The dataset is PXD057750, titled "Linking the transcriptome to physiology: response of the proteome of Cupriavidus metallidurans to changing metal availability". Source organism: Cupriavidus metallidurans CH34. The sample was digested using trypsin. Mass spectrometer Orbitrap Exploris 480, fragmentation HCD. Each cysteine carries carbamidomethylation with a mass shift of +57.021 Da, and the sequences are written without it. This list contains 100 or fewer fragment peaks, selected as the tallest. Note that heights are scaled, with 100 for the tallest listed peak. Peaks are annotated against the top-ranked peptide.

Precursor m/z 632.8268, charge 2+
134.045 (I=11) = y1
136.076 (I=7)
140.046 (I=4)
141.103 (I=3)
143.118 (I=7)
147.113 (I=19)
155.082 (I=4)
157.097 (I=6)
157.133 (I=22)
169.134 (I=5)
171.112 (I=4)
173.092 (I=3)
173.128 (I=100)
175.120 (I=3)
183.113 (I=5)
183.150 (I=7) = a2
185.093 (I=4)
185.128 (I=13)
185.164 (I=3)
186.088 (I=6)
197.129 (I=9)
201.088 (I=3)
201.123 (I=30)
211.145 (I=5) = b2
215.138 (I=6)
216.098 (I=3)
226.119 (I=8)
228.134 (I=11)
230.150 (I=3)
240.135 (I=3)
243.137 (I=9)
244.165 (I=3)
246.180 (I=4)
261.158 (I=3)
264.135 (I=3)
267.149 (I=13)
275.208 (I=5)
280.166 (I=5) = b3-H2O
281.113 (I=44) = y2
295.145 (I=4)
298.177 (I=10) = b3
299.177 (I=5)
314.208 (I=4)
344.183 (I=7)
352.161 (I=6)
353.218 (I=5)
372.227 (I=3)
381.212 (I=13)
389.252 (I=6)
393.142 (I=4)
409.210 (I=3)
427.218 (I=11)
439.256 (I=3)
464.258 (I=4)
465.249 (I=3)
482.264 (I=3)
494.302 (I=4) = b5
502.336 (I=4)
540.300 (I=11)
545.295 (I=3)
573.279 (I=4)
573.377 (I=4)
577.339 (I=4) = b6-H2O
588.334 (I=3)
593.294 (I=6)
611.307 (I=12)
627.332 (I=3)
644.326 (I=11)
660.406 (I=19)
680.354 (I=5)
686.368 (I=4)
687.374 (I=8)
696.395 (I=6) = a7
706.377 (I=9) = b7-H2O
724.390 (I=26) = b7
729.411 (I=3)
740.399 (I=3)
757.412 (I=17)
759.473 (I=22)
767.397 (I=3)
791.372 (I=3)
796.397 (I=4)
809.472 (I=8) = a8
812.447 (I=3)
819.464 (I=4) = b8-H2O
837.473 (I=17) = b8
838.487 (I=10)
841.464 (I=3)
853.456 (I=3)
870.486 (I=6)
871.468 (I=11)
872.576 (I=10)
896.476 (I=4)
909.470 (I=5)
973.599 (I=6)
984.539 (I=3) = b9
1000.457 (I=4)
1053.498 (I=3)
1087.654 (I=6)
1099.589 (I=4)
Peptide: LPSPVTELFFD
Assignment confidence: very strong, 99%
Mods: none | Elemental formula: C61H89N11O18 | Mass error: +0.3 ppm | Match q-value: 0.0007 | Protein match: Citrate lyase beta subunit (CitE) (Rmet_2490, Q1LKF9) | Residues: 316-326 | Neutral mass: 1263.639 Da | Residues the ladder does not order: L1-P2, P4-V5, T6-E7